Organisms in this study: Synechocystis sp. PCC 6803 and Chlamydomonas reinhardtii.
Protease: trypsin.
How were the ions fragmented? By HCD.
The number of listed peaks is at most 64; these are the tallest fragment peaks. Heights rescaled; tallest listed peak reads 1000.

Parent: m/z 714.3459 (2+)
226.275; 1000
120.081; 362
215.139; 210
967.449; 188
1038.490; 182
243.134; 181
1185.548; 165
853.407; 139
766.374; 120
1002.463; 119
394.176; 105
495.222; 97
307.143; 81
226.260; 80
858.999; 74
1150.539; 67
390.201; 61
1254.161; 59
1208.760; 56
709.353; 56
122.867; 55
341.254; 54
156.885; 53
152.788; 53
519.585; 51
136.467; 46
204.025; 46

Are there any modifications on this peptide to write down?
Yes: carbamidomethylation on C12.

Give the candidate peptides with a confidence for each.
ELFANSGTITSC(+57.02)K
Probability correct: 99%

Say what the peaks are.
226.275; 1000 ?
120.081; 362 imm(F)
215.139; 210 a2
967.449; 188 y9
1038.490; 182 y10
243.134; 181 b2
1185.548; 165 y11
853.407; 139 y8
766.374; 120 y7
1002.463; 119 ?
394.176; 105 y3
495.222; 97 y4
307.143; 81 y2
226.260; 80 ?
858.999; 74 ?
1150.539; 67 ?
390.201; 61 b3
1254.161; 59 ?
1208.760; 56 ?
709.353; 56 y6
122.867; 55 ?
341.254; 54 ?
156.885; 53 ?
152.788; 53 ?
519.585; 51 ?
136.467; 46 ?
204.025; 46 ?